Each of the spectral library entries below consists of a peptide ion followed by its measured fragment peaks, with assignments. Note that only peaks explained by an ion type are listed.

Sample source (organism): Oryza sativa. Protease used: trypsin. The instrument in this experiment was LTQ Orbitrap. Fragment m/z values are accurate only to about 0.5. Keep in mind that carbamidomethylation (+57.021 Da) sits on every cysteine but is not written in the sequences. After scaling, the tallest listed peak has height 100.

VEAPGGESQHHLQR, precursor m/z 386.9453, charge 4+
(201.15,6) (a2)
(229.01,8) (b2)
(364.09,15) (b8++)
(416.12,43) (y3)
(433.62,10) (y12-H2O+++)
(439.69,100) (y12+++)
(476.76,27) (y13-H2O+++)
(623.50,6) (y11++)
Reliability: near certain, 99%